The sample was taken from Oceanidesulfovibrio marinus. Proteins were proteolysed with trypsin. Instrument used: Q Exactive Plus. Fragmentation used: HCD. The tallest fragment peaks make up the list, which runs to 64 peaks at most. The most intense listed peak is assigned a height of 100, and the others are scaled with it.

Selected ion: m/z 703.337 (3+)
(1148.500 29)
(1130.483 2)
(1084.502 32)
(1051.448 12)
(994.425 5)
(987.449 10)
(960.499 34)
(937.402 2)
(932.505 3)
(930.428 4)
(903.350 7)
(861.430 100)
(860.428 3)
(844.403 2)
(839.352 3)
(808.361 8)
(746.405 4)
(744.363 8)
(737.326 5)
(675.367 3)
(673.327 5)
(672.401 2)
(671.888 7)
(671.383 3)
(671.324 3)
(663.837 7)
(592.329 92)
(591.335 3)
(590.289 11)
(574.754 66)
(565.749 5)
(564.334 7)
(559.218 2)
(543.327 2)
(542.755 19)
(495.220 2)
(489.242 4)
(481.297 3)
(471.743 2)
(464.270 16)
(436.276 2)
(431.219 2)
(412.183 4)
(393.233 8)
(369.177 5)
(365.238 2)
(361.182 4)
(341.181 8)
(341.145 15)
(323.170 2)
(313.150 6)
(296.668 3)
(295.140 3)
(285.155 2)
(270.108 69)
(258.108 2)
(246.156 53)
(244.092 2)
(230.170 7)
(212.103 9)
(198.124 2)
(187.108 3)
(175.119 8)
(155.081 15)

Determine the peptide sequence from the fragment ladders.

Converting the precursor at m/z 703.337 (3+) to neutral mass gives 2106.989 Da.

The y series is read from the C-terminus and starts from water plus a proton (19.018):
y1 175.119: +156.101 = R
y2 246.156: +71.037 = A
y3 361.182: +115.026 = D
y4 489.242: +128.060 = Q
y5 590.289: +101.047 = T
y6 737.326: +147.037 = M(+15.99)
y7 808.361: +71.035 = A
y8 937.402: +129.041 = E
y9 994.425: +57.023 = G
y10 1051.448: +57.023 = G
y11 1148.500: +97.052 = P
What remains between the final y ion and the whole peptide (MH+)? 959.50 = a gap of unknown composition

b fragments, read from the N-terminus, starting with one proton (1.007):
b1 393.233: +392.226 = Y with the terminal +229.16
b2 464.270: +71.037 = A
b3 592.329: +128.059 = Q
b5 746.405: +154.076 = possibly G + P
b6 861.430: +115.025 = D
b7 960.499: +99.069 = V

That gives [TMT6plex]-YAQ[154.076]DVPGGEAM[Oxidation]TQDAR; these steps do not settle the rest.

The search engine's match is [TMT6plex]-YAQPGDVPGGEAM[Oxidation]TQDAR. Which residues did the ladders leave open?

- PG: calculated 154.074, observed 154.076
Whole peptide: calculated 2106.984 Da, measured 2106.989.

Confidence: 99%
Explained peaks: b6 = 861.43, b3 = 592.33, PGD internal = 270.11, y11^2 = 574.75, y2 = 246.16, b7 = 960.50, y11-CH4SO = 1084.50, y11 = 1148.50, y11-CH4SO^2 = 542.76, b2 = 464.27, PGGE internal = 341.15, PG internal = 155.08, y10 = 1051.45, y5 = 590.29, y10-CH4SO = 987.45, PGG internal = 212.10, y1 = 175.12, y7-CH4SO = 744.36, y7 = 808.36, b1 = 393.23, a3 = 564.33, cleaved tag = 230.17, y6 = 737.33, y6-CH4SO = 673.33, PGDV internal = 369.18, y11-H2O^2 = 565.75, y9 = 994.43, PGGEA internal = 412.18, y3 = 361.18, b5 = 746.41, y4 = 489.24, y9-CH4SO = 930.43, a7 = 932.51, PGGEAM[Oxidation] internal = 559.22, y8 = 937.40, QD internal = 244.09, a1 = 365.24, b6-NH3 = 844.40, y11-H2O = 1130.48, GEA internal = 258.11, a2 = 436.28